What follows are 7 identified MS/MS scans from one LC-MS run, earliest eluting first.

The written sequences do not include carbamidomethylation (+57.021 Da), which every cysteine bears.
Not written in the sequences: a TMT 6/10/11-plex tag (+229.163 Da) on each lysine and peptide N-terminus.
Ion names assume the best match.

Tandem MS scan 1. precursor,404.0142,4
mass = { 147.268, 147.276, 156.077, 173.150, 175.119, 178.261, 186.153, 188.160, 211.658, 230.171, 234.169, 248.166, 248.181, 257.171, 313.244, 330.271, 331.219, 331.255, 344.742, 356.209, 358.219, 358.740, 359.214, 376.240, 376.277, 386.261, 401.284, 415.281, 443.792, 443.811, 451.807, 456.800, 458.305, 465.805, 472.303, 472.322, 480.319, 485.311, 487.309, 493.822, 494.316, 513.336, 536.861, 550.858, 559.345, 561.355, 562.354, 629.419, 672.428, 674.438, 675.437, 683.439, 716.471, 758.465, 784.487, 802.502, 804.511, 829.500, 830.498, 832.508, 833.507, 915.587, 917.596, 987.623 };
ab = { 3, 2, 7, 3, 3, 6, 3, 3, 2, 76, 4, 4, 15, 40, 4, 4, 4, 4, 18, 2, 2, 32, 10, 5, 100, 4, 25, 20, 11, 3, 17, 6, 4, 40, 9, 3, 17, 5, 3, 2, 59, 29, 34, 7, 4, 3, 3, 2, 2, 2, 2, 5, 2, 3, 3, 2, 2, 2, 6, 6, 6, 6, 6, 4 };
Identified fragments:
- y1, 376.28
- y2, 513.34
- y2^2+, 257.17
- y4, 683.44
- y5, 784.49
- b1, 359.21
- b2, 716.47
- b2^2+, 358.74
- b3^2+, 415.28
- b4^2+, 465.81
- b5, 987.62
- b5^2+, 494.32
- b6^2+, 550.86
- b4-H2O^2+, 456.80
- b5-H2O^2+, 485.31
- a1, 331.22
- KLTG internal, 629.42
- whole tag, 230.17
Call: EKLTGLHK
Certainty: 0.99
Modified residues: only the fixed ones | Molecular formula: C65[13C]12H132N15[15N]3O18 | Monoisotopic mass: 1612.0281 Da | Error: -0.2 ppm | Measured neutral mass: 1612.028 Da

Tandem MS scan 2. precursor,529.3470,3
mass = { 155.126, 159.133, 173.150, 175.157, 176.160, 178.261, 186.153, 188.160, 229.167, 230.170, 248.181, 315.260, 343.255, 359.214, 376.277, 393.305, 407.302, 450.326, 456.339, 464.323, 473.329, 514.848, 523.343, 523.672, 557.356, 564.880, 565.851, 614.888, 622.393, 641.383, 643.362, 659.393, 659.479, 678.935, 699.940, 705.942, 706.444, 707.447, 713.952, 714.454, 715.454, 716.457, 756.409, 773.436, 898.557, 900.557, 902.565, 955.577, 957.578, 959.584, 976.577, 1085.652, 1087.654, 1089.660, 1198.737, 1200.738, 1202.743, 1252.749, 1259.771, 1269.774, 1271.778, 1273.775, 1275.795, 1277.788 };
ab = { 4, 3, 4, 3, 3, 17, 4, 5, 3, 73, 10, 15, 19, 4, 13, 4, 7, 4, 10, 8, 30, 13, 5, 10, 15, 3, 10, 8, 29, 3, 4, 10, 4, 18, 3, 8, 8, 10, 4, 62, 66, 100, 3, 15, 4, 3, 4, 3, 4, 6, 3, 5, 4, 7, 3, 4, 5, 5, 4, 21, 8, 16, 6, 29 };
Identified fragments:
- y1, 376.28
- y2, 473.33
- y4, 659.39
- y5, 773.44
- y6^2+, 565.85
- y7^2+, 622.39
- b1, 343.26
- b2, 456.34
- b3^2+, 407.30
- b4^2+, 464.32
- b6^2+, 557.36
- y4-H2O, 641.38
- y5-NH3, 756.41
- a1, 315.26
- prec-H2O^3+, 523.34
- prec-NH3^3+, 523.67
- whole tag, 230.17
Call: ILKNEGPK
Certainty: 0.99
Modified residues: only the fixed ones | Molecular formula: C64[13C]12H131N14[15N]3O18 | Monoisotopic mass: 1585.0172 Da | Error: +1.3 ppm | Measured neutral mass: 1585.019 Da

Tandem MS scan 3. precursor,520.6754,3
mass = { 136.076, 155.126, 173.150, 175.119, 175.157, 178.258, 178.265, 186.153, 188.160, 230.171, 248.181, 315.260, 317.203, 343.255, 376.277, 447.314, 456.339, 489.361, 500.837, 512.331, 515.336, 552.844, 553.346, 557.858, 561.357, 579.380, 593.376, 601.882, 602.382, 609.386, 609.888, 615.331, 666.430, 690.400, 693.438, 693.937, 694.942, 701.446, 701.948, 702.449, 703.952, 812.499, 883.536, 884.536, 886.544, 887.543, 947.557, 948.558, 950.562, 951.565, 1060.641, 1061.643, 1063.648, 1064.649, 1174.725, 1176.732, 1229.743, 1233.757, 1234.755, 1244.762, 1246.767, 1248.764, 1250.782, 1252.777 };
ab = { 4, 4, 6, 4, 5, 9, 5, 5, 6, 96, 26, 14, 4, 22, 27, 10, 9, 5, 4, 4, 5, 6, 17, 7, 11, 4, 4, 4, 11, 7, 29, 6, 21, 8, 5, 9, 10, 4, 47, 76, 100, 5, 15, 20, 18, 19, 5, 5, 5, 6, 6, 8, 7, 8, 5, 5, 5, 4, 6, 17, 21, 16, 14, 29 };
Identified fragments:
- y1, 376.28
- y2, 447.31
- y3, 561.36
- y4, 690.40
- y6^2+, 552.84
- y7^2+, 609.39
- b1, 343.26
- b2, 456.34
- a1, 315.26
- whole tag, 230.17
Call: LLGKENAK
Certainty: 0.90
Modified residues: only the fixed ones | Molecular formula: C62[13C]12H129N14[15N]3O18 | Monoisotopic mass: 1559.0015 Da | Error: +1.8 ppm | Measured neutral mass: 1559.004 Da

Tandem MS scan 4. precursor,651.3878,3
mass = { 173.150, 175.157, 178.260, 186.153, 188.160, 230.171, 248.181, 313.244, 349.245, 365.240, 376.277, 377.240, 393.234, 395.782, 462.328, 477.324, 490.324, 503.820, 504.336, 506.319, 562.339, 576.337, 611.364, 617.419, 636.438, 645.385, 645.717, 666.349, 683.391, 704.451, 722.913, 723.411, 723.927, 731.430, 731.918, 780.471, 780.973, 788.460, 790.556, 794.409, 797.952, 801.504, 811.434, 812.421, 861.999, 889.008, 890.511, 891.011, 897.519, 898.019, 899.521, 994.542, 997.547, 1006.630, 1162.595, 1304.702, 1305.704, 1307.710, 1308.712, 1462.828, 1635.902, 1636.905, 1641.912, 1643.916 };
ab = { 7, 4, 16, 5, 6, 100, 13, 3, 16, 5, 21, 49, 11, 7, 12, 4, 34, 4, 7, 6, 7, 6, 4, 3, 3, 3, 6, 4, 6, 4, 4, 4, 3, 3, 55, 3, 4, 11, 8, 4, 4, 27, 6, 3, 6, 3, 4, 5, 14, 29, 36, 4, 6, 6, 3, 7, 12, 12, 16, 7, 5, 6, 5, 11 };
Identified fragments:
- y1, 376.28
- y3, 790.56
- y3^2+, 395.78
- y5, 1006.63
- y5^2+, 503.82
- y7^2+, 611.36
- y9^2+, 683.39
- y10, 1462.83
- y10^2+, 731.92
- y11^2+, 788.46
- b1, 377.24
- b2, 490.32
- b5, 731.43
- b9, 1162.60
- y10-H2O^2+, 722.91
- y10-NH3^2+, 723.41
- a1, 349.25
- a2, 462.33
- prec-H2O^3+, 645.39
- prec-NH3^3+, 645.72
- whole tag, 230.17
Call: FLPGSSQSEGKK
Certainty: 0.99
Modified residues: only the fixed ones | Molecular formula: C79[13C]12H149N18[15N]3O25 | Monoisotopic mass: 1951.1347 Da | Error: +3.5 ppm | Measured neutral mass: 1951.142 Da

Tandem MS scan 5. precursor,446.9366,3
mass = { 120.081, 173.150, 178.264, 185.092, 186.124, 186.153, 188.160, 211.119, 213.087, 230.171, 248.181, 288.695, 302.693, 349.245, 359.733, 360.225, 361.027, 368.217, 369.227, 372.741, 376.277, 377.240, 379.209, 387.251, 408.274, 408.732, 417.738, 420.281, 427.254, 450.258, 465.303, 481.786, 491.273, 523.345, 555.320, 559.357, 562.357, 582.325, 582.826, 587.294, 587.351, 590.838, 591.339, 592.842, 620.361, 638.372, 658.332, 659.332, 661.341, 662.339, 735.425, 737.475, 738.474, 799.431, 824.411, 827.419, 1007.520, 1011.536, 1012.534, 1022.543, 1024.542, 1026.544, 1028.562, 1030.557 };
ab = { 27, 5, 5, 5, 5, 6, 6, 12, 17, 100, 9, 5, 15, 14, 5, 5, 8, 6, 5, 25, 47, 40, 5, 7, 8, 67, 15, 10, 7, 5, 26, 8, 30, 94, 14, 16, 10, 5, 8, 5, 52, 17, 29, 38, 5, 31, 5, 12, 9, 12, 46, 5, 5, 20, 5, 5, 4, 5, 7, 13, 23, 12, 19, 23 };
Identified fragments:
- y1, 376.28
- y2, 523.35
- y3, 638.37
- y4, 735.43
- y4^2+, 368.22
- y6^2+, 481.79
- b1, 377.24
- b3^2+, 302.69
- b5^2+, 408.73
- y3-H2O, 620.36
- b3-NH3, 587.35
- b5-NH3, 799.43
- a1, 349.25
- a2, 420.28
- PD-CO internal, 185.09
- PD internal, 213.09
- immonium F, 120.08
- whole tag, 230.17
Call: FARPDFK
Certainty: 0.98
Modified residues: only the fixed ones | Molecular formula: C58[13C]8H101N13[15N]2O14 | Monoisotopic mass: 1337.7862 Da | Error: +1.4 ppm | Protein's organism: Cricetulus griseus | Measured neutral mass: 1337.788 Da

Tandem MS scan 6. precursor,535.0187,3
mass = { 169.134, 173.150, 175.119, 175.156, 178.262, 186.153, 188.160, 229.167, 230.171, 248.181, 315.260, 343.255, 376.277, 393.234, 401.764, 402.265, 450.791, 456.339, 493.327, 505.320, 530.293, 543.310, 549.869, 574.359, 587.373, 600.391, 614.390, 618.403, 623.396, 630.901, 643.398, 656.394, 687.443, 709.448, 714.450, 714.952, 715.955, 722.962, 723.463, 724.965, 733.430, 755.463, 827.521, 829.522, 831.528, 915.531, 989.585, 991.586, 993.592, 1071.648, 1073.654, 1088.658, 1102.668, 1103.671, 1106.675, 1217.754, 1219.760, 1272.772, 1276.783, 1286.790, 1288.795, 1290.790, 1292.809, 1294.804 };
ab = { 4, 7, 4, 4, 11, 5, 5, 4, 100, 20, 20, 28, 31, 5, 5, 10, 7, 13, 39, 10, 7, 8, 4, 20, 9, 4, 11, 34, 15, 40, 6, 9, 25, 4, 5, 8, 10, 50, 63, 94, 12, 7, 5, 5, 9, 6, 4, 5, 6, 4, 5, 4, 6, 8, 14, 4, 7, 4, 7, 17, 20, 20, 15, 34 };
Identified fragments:
- y1, 376.28
- y2, 505.32
- y3, 618.40
- y4, 733.43
- y6^2+, 574.36
- y7^2+, 630.90
- b1, 343.26
- b2, 456.34
- b5^2+, 493.33
- b6^2+, 549.87
- b7^2+, 614.39
- y3-H2O, 600.39
- y5-NH3, 1073.65
- a1, 315.26
- LGKD internal, 643.40
- whole tag, 230.17
Call: ILGKDLEK
Certainty: 0.99
Modified residues: only the fixed ones | Molecular formula: C65[13C]12H134N13[15N]3O19 | Monoisotopic mass: 1602.0325 Da | Error: +1.1 ppm | Measured neutral mass: 1602.034 Da

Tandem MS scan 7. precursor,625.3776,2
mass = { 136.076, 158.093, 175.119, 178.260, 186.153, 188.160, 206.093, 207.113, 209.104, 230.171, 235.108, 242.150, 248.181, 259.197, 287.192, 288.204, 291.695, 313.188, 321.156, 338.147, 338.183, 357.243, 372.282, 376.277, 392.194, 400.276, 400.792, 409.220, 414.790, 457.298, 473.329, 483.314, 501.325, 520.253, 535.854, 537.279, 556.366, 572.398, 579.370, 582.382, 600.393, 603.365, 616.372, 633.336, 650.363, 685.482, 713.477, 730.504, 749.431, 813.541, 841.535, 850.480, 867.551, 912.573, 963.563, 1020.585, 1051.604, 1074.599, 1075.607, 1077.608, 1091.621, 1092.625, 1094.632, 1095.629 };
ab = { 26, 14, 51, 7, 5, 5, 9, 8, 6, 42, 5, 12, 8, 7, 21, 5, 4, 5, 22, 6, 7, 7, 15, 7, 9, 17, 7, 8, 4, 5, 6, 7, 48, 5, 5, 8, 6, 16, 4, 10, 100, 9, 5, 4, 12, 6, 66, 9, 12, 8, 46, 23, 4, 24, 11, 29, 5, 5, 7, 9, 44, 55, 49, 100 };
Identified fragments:
- y1, 175.12
- y2, 338.18
- y3, 409.22
- y4, 537.28
- y5, 650.36
- y6, 749.43
- y7, 850.48
- y8, 963.56
- b1, 287.19
- b2, 400.28
- b3, 501.33
- b4, 600.39
- b5, 713.48
- b6, 841.54
- b7, 912.57
- y1-NH3, 158.09
- y2-NH3, 321.16
- y3-NH3, 392.19
- y4-NH3, 520.25
- y5-NH3, 633.34
- b3-H2O, 483.31
- b4-H2O, 582.38
- a1, 259.20
- a2, 372.28
- a3, 473.33
- a4, 572.40
- a5, 685.48
- a6, 813.54
- prec-H2O^2+, 616.37
- AY-CO internal, 207.11
- AY internal, 235.11
- LQ internal, 242.15
- LQA internal, 313.19
- immonium Y, 136.08
- whole tag, 230.17
Call: GLTVLQAYR
Certainty: 0.99
Modified residues: only the fixed ones | Molecular formula: C54[13C]4H97N14[15N]O15 | Monoisotopic mass: 1248.7393 Da | Error: +1.1 ppm | Measured neutral mass: 1248.741 Da

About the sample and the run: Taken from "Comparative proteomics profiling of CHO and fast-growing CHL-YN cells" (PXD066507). The specimen is from Cricetulus griseus. Sample conditions: tmt channels: CHO-K1-IgG cells, CHL-YN-IgG cells, lung tissue (triplicates); fraction: 24. Protein cleavage by trypsin. Mass spectrometer Orbitrap Fusion Lumos, fragmentation HCD.